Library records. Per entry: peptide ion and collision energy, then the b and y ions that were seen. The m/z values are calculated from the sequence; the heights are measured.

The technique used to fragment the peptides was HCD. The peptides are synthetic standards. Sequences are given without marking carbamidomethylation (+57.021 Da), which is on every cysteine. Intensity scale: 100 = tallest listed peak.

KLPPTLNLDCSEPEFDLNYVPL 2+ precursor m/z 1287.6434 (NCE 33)
229.155: 100 [y2]
242.186: 12 [b2]
328.223: 9 [y3]
339.239: 1 [b3]
537.340: 2 [b5]
650.424: 5 [b6]
684.845: 2 [b12++]
733.371: 2 [b13++]
764.466: 2 [b7]
797.893: 3 [b14++]
871.427: 3 [b15++]
877.551: 4 [b8]
928.940: 7 [b16++]
985.482: 4 [b17++]
992.578: 5 [b9]
1042.504: 5 [b18++]
1124.036: 10 [b19++]
1152.608: 2 [b10]
1173.570: 2 [b20++]
1239.640: 2 [b11]
1368.683: 12 [b12]

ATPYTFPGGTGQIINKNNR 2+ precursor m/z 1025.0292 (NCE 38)
173.092: 2 [b2]
175.119: 10 [y1]
270.145: 2 [b3]
289.162: 6 [y2]
403.205: 13 [y3]
433.208: 2 [b4]
531.300: 7 [y4]
534.256: 3 [b5]
636.344: 2 [y12++]
645.343: 20 [y5]
684.871: 32 [y13++]
758.427: 24 [y6]
871.511: 11 [y7]
1056.591: 17 [y9]
1157.639: 4 [y10]
1214.660: 7 [y11]
1271.682: 13 [y12]
1368.734: 100 [y13]
1515.803: 8 [y14]
1616.850: 3 [y15]

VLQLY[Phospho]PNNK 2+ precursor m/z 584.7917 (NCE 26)
147.113: 3 [y1]
213.160: 44 [b2]
261.156: 5 [y2]
341.218: 45 [b3]
358.144: 3 [y5++]
375.199: 3 [y3]
414.686: 3 [y6++]
454.302: 7 [b4]
472.251: 79 [y4]
478.716: 81 [y7++]
535.258: 41 [y8++]
697.332: 10 [b5]
715.281: 56 [y5]
828.365: 100 [y6]
956.424: 24 [y7]
1069.508: 5 [y8]

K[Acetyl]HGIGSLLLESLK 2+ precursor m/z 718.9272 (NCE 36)
147.113: 22 [y1]
260.197: 11 [y2]
308.172: 100 [b2]
347.229: 21 [y3]
365.193: 27 [b3]
368.211: 1 [b7++]
424.753: 5 [b8++]
476.271: 15 [y4]
478.277: 9 [b4]
481.295: 3 [b9++]
535.299: 4 [b5]
589.356: 13 [y5]
622.331: 4 [b6]
633.874: 23 [y12++]
702.440: 8 [y6]
735.415: 18 [b7]
815.524: 4 [y7]
848.499: 30 [b8]
902.556: 4 [y8]
959.577: 20 [y9]
961.583: 8 [b9]
1072.661: 8 [y10]
1090.625: 4 [b10]
1129.683: 37 [y11]
1177.658: 3 [b11]
1266.742: 2 [y12]
1290.742: 1 [b12]

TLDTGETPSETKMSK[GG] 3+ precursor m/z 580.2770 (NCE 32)
131.081: 1 [y1++]
215.139: 50 [b2]
261.156: 17 [y1]
330.166: 24 [b3]
348.188: 21 [y2]
431.214: 3 [b4]
479.228: 13 [y3]
488.235: 4 [b5]
511.253: 55 [y8++]
561.777: 18 [y9++]
607.323: 16 [y4]
617.278: 9 [b6]
696.322: 5 [b13++]
705.332: 3 [y12++]
708.371: 25 [y5]
718.325: 6 [b7]
819.388: 5 [y14++]
837.413: 16 [y6]
924.445: 34 [y7]
1021.498: 100 [y8]
1122.546: 17 [y9]
1251.589: 2 [y10]
1308.610: 4 [y11]

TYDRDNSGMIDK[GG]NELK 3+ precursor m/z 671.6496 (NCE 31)
147.113: 23 [y1]
260.197: 18 [y2]
265.118: 5 [b2]
373.214: 4 [y5++]
389.239: 5 [y3]
426.678: 4 [b7++]
430.727: 6 [y6++]
455.188: 8 [b8++]
487.269: 17 [y7++]
503.282: 19 [y4]
520.709: 3 [b9++]
536.246: 3 [b4]
552.790: 2 [y8++]
581.300: 2 [y9++]
651.273: 4 [b5]
745.420: 31 [y5]
755.833: 3 [b12++]
765.316: 10 [b6]
812.855: 2 [b13++]
817.402: 4 [y13++]
852.348: 9 [b7]
860.447: 100 [y6]
874.915: 29 [y14++]
877.376: 6 [b14++]
909.370: 88 [b8]
973.531: 54 [y7]
1040.410: 90 [b9]
1104.572: 9 [y8]
1153.494: 9 [b10]
1161.593: 6 [y9]
1268.521: 9 [b11]

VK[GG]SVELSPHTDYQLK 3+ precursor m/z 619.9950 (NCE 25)
147.113: 7 [y1]
260.197: 5 [y2]
342.214: 15 [b2]
429.246: 12 [b3]
452.730: 5 [y7++]
501.256: 30 [y8++]
528.314: 2 [b4]
544.772: 7 [y9++]
546.296: 5 [b9++]
551.319: 7 [y4]
596.820: 1 [b10++]
601.314: 29 [y10++]
654.333: 5 [b11++]
657.357: 9 [b5]
665.836: 11 [y11++]
666.346: 11 [y5]
715.370: 12 [y12++]
735.865: 3 [b12++]
758.886: 100 [y13++]
767.393: 13 [y6]
770.441: 6 [b6]
799.894: 8 [b13++]
856.436: 7 [b14++]
857.473: 11 [b7]
879.955: 16 [y14++]
904.452: 6 [y7]
1001.505: 19 [y8]
1088.537: 7 [y9]
1201.621: 2 [y10]
1330.664: 1 [y11]

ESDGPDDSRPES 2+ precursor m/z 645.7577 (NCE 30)
106.050: 4 [y1]
217.082: 14 [b2]
235.092: 2 [y2]
332.109: 4 [b3]
332.145: 40 [y3]
389.130: 5 [b4]
451.696: 100 [y8++]
480.207: 34 [y9++]
488.246: 20 [y4]
528.715: 6 [b10++]
537.720: 11 [y10++]
575.278: 63 [y5]
581.236: 6 [y11++]
690.305: 56 [y6]
716.237: 2 [b7]
805.332: 43 [y7]
902.385: 80 [y8]
959.406: 63 [y9]
1056.423: 4 [b10]
1074.433: 31 [y10]
1161.465: 3 [y11]

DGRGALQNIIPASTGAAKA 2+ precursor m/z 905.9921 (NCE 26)
218.150: 17 [y2]
289.187: 11 [y3]
329.157: 3 [b3]
360.224: 3 [y4]
417.246: 6 [y5]
463.246: 2 [b9++]
518.293: 5 [y6]
519.788: 3 [b10++]
570.299: 3 [b6]
605.325: 6 [y7]
698.358: 5 [b7]
726.384: 4 [b15++]
761.902: 9 [b16++]
773.415: 68 [y9]
797.421: 11 [b17++]
812.401: 3 [b8]
848.479: 60 [y18++]
861.468: 8 [b18++]
886.499: 13 [y10]
925.485: 17 [b9]
999.583: 1 [y11]
1038.569: 100 [b10]
1113.626: 2 [y12]
1135.622: 2 [b11]
1206.659: 5 [b12]
1293.691: 4 [b13]
1394.739: 3 [b14]
1451.760: 3 [b15]
1522.797: 7 [b16]
1593.834: 12 [b17]